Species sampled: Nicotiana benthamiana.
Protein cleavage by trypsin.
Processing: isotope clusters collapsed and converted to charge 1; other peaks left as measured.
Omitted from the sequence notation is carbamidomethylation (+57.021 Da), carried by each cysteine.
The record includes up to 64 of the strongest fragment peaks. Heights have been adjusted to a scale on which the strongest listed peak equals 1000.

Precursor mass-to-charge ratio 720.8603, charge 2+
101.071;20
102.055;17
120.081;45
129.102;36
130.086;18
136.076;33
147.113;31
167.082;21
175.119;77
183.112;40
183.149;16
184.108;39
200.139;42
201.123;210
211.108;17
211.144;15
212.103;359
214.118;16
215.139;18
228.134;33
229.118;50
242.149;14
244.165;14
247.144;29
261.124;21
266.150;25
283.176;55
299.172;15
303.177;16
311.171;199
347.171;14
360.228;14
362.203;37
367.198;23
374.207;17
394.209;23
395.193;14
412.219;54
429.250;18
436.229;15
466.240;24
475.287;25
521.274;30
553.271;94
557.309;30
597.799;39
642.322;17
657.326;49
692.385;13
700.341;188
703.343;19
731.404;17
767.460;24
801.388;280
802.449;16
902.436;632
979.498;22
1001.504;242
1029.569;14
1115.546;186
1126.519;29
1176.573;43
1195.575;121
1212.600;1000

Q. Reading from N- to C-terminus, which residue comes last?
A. Arginine, symbol R.

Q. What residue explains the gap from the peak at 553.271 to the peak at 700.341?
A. The gap equals 147.070 and corresponds to phenylalanine (F), which has a residue mass of 147.068.

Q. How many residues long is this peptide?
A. It has 12 residues.

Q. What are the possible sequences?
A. EVPNVTTFSYQR
Match probability: 0.99

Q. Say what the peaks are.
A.
175.119,y1
303.177,y2
466.240,y3
553.271,y4
700.341,y5
801.388,y6
902.436,y7
1001.504,y8
1115.546,y9
1212.600,y10
229.118,b2
1195.575,y10-NH3
597.799,y10-H2O^2
211.108,b2-H2O
521.274,b5-H2O
102.055,a1
201.123,a2
184.108,int(PN-CO)
212.103,int(PN)
214.118,int(NV)
311.171,int(VPN)
412.219,int(PNVT)
101.071,Imm-Q
120.081,Imm-F
136.076,Imm-Y